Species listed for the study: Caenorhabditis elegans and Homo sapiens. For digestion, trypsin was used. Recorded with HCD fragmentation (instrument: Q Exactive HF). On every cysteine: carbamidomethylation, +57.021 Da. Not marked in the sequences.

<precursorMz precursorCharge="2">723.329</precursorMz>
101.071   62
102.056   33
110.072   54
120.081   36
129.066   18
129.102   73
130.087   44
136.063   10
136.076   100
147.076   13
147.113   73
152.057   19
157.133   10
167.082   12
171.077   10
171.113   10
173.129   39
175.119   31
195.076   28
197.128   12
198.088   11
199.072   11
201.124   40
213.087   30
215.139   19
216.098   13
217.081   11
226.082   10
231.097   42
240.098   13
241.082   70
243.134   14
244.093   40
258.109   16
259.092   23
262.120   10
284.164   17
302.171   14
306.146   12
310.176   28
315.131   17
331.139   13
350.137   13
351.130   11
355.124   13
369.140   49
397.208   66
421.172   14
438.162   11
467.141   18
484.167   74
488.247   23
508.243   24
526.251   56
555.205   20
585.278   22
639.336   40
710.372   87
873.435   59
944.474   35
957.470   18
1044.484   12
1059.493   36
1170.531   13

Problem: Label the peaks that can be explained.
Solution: 147.113 -> y1, 310.176 -> y2, 397.208 -> y3, 526.251 -> y4, 639.336 -> y5, 710.372 -> y6, 873.435 -> y7, 944.474 -> y8, 1059.493 -> y9, 259.092 -> b2, 129.102 -> y1-H2O, 130.087 -> y1-NH3, 508.243 -> y4-H2O, 1170.531 -> y10-NH3, 585.278 -> y10-H2O++, 241.082 -> b2-H2O, 369.140 -> b3-H2O, 484.167 -> b4-H2O, 555.205 -> b5-H2O, 102.056 -> a1, 231.097 -> a2, 199.072 -> internal-ES-H2O, 215.139 -> internal-IE-CO, 216.098 -> internal-QD-CO, 217.081 -> internal-ES, 240.098 -> internal-EQ-H2O, 243.134 -> internal-IE, 244.093 -> internal-QD, 258.109 -> internal-EQ, 306.146 -> internal-AYA, 315.131 -> internal-QDA, 350.137 -> internal-DAY, 421.172 -> internal-DAYA, 101.071 -> imm(Q), 136.076 -> imm(Y)

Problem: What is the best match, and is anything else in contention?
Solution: EEQDAYAIESYK (confidence 0.99)

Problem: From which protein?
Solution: Acetyl-CoA C-acetyltransferase (CELE_T02G5.7, Q22101, Caenorhabditis elegans), residues 173 to 184.

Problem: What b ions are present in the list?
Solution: b2.

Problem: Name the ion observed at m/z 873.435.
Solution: Ion: y7. m/z: 873.435. Corresponds to the last 7 residues (YAIESYK), charge 1+.

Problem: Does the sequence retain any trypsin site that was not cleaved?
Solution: None were missed.